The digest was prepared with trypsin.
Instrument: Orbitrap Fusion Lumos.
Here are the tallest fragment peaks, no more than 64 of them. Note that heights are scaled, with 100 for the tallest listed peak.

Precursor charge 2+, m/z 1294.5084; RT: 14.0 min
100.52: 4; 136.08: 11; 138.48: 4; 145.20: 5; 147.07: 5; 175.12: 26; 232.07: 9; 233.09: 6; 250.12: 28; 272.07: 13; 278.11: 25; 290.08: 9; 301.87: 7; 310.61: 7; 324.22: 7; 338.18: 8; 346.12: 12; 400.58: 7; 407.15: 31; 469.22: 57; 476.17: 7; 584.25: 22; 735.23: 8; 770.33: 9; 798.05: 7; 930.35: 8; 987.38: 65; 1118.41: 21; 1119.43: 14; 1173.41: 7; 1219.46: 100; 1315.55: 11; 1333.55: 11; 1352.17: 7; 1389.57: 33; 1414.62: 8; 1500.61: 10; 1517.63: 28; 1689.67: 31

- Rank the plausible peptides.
  1) NYEC(cam)ANFGDQGITMGC(cam)WDMYR (0.99)

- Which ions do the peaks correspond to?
  - 175.12: y1
- 338.18: y2
- 469.22: y3
- 584.25: y4
- 770.33: y5
- 930.35: y6
- 987.38: y7
- 1118.41: y8
- 1219.46: y9
- 1389.57: y11
- 1517.63: y12
- 1689.67: y14
- 278.11: b2
- 407.15: b3
- 1500.61: y12-NH3
- 735.23: b6-NH3
- 250.12: a2
- 232.07: internal C(cam)A
- 233.09: internal TM
- 272.07: internal EC(cam)-H2O
- 290.08: internal EC(cam)
- 346.12: internal C(cam)AN
- 136.08: imm. Y

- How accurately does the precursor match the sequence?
  theoretical_mz=1294.5085; error=-0.1 ppm.

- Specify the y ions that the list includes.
  y1, y2, y3, y4, y5, y6, y7, y8, y9, y11, y12 and y14.

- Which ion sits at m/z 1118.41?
  m/z 1118.41 is identified as y8, representing the last 8 residues (MGCWDMYR), charge 1+.

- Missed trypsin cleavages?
  No missed sites.